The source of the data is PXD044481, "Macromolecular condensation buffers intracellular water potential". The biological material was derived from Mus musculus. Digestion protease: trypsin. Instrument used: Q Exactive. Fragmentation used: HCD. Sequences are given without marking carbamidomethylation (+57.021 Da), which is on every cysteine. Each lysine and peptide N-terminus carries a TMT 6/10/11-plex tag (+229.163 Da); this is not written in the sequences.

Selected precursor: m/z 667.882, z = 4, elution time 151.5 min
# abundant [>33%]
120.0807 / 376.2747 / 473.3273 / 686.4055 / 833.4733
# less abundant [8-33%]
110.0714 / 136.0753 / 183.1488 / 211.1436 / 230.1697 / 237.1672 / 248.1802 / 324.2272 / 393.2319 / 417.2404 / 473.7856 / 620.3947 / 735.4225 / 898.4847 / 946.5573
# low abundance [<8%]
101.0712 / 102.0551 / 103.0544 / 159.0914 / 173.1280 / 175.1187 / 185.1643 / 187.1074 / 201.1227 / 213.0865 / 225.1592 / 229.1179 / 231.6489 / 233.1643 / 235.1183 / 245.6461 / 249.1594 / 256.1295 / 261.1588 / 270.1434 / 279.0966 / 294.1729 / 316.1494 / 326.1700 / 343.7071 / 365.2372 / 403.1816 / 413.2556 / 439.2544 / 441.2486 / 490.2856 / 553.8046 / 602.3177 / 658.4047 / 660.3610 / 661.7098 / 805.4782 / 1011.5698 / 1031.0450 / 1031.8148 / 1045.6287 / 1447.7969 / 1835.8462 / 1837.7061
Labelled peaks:
376.2747  y1
473.3273  y2
237.1672  y2^2
620.3947  y3
735.4225  y4
898.4847  y5
1011.5698  y6
393.2319  b1
490.2856  b2
686.4055  b4
833.4733  b5
946.5573  b6
1045.6287  b7
1447.7969  b11
660.3610  y9-NH3^2
365.2372  a1
805.4782  a5
173.1280  internal SL-CO
183.1488  internal PL-CO
187.1074  internal VS
201.1227  internal SL
211.1436  internal PL
213.0865  internal DP
229.1179  internal LD
233.1643  internal FL-CO
261.1588  internal FL
279.0966  internal YD
316.1494  internal SLD
324.2272  internal PLL
326.1700  internal LDP
403.1816  internal SSLD
439.2544  internal LDPL
441.2486  internal PPVF
602.3177  internal PLLYD
120.0807  immonium F
136.0753  immonium Y
230.1697  cleaved tag
Call: YPPVFLVSSLDPLLYDFPK
P(correct): 99%
Elemental formula: C126[13C]8H200N22[15N]2O32
Calculated monoisotopic mass: 2667.4970 Da
Backbone bonds with an ion: 13 of 18
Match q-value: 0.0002